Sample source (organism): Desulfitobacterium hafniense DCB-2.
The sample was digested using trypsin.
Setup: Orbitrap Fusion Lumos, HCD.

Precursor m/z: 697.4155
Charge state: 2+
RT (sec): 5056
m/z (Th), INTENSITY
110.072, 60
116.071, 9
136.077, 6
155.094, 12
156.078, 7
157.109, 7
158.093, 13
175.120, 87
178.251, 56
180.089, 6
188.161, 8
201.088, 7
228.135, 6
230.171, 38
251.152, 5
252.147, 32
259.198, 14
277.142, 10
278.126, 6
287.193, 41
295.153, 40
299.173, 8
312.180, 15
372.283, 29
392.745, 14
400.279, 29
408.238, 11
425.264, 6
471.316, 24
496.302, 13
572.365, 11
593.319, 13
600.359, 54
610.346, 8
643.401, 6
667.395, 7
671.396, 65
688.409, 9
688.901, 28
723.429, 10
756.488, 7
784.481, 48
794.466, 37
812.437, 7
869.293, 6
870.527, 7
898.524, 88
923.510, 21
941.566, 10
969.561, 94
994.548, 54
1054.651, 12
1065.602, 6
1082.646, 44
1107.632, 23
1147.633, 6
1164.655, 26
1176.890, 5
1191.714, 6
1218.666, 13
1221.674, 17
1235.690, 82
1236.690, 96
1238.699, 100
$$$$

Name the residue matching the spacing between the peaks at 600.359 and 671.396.
Delta = 71.037; match: alanine (A) (residue mass 71.037).

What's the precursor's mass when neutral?
Computed: 1392.816 Da. Method: (m/z − 1.00728) × 2.

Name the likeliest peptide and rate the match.
(tmt)-GIAEALNAIHR
P(correct): 99%

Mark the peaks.
- 110.072: immonium H
- 157.109: y1-H2O
- 158.093: y1-NH3
- 175.120: y1
- 201.088: int. AE
- 228.135: int. LN
- 230.171: whole tag
- 251.152: int. IH
- 259.198: a1
- 287.193: b1
- 295.153: y2-NH3
- 299.173: int. ALN
- 312.180: y2
- 372.283: a2
- 400.279: b2
- 408.238: y3-NH3
- 425.264: y3
- 471.316: b3
- 496.302: y4
- 572.365: a4
- 593.319: y5-NH3
- 600.359: b4
- 610.346: y5
- 643.401: a5
- 671.396: b5
- 688.409: prec-H2O++
- 688.901: prec-NH3++
- 723.429: y6
- 756.488: a6
- 784.481: b6
- 794.466: y7
- 870.527: a7
- 898.524: b7
- 923.510: y8
- 941.566: a8
- 969.561: b8
- 994.548: y9
- 1054.651: a9
- 1082.646: b9
- 1107.632: y10